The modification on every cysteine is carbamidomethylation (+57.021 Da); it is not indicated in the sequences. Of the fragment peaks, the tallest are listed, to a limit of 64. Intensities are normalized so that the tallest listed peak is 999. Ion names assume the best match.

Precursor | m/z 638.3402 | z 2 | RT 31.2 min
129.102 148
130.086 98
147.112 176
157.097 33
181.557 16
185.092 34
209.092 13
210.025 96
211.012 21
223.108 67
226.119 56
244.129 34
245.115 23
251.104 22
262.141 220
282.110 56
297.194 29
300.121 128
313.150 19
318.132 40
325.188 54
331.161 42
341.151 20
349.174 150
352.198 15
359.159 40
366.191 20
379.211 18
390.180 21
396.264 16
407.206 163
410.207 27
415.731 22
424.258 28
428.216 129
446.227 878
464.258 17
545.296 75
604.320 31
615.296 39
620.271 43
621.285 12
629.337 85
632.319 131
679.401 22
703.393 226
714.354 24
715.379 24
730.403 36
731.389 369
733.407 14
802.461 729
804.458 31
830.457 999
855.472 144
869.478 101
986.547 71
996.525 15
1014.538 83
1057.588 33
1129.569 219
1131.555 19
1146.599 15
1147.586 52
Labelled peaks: y1-18 = 129.102; y1-17 = 130.086; y1 = 147.112; internal PS-28 = 157.097; internal PS = 185.092; a2 = 223.108; internal PGA = 226.119; y2-18 = 244.129; y2-17 = 245.115; b2 = 251.104; y2 = 262.141; internal PSD-18 = 282.110; internal PSD = 300.121; internal PGAV = 325.188; y3-18 = 331.161; y3 = 349.174; a3 = 379.211; b3-17 = 390.180; b3 = 407.206; b8(2+) = 415.731; internal PGAVV = 424.258; y4-18 = 428.216; y4 = 446.227; b9(2+) = 464.258; y5 = 545.296; a6 = 604.320; b6-17 = 615.296; precursor-18(2+) = 629.337; b6 = 632.319; a7 = 703.393; b7-17 = 714.354; b7 = 731.389; a8 = 802.461; b8 = 830.457; y9 = 869.478; a10 = 986.547; b10-18 = 996.525; b10 = 1014.538; b11 = 1129.569
Plausible peptides:
#1 SYRPGAVVPSDK | 99%
Modified residues: none; Calculated monoisotopic mass: 1274.6619 Da; Protein match: Mucin-5AC (MUC5AC, P98088)

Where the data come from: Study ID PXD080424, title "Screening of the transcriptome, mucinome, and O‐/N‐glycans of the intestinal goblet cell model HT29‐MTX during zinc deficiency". Source species: Homo sapiens. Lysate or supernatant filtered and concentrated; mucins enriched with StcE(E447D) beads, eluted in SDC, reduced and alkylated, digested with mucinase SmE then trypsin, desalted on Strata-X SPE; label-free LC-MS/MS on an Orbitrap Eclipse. Proteolysis: trypsin. Fragmentation: HCD; instrument: Orbitrap Eclipse.